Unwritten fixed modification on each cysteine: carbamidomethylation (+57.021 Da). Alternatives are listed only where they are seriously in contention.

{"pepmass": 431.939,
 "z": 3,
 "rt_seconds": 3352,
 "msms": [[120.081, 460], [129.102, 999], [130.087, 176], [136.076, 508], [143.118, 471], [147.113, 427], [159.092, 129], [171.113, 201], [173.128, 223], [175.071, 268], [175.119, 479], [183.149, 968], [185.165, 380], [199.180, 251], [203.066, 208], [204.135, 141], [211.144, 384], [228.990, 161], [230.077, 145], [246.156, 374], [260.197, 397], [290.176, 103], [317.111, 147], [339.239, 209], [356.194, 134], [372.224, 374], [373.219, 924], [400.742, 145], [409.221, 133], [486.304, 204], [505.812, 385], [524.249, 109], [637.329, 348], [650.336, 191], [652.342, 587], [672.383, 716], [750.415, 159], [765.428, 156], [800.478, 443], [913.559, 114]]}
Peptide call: LGIPLKWIPTR - firm
PTMs: none | Formula: C63H104N16O13 | Bond coverage: 8 of 10 | Measured neutral mass: 1292.795 Da
Peak identities:
- a2, 143.12
- W immonium, 159.09
- b2, 171.11
- y1, 175.12
- internal-PLK, 339.24
- y3-NH3, 356.19
- y3, 373.22
- y6^2, 400.74
- y4, 486.30
- y8^2, 505.81
- y5, 672.38
- y6, 800.48
- y7, 913.56

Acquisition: The sample: organism: Metallosphaera javensis; material: whole cells; treatment: none (host monoculture). Digestion protease: trypsin. MS2 spectra: HCD, acquired on Orbitrap Exploris 480.